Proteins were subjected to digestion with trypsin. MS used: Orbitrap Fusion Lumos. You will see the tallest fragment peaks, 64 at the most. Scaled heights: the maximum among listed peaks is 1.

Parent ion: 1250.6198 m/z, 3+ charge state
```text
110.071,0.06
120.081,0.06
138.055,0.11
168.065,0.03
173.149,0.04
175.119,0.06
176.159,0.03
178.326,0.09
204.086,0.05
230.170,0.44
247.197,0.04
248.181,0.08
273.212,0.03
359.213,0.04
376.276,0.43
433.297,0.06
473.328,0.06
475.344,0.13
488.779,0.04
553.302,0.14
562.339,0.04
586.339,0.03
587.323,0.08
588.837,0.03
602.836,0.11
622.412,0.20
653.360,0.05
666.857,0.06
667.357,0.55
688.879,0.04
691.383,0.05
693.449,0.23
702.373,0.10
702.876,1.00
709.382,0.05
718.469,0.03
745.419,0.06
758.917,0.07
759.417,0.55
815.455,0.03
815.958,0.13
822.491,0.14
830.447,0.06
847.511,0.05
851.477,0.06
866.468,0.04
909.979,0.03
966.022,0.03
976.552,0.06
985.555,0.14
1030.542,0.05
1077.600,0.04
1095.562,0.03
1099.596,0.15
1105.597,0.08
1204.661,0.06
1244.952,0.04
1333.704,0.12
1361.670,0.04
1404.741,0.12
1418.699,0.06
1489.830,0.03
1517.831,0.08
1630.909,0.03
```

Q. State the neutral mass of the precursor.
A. 3748.838 Da, obtained as 3 × (m/z − 1.00728).

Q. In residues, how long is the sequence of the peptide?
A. Residue count: 27.

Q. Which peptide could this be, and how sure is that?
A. (tmt)-MK(tmt)EEEVEALLAGQEDSNGC(mmts)INYEAFVK(tmt)
ID confidence: probable, 90%

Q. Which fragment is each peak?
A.
mz,ion
120.081,F immonium
230.170,cleaved tag
376.276,y1
475.344,y2
488.779,b4++
553.302,b5++
602.836,b6++
622.412,y3
667.357,b7++
693.449,y4
702.876,b8++
718.469,b2
759.417,b9++
815.958,b10++
822.491,y5
847.511,b3
851.477,b11++
976.552,b4
985.555,y6
1077.600,a5
1099.596,y7
1105.597,b5
1204.661,b6
1244.952,prec-NH3+++
1333.704,b7
1361.670,y9
1404.741,b8
1418.699,y10
1489.830,a9
1517.831,b9
1630.909,b10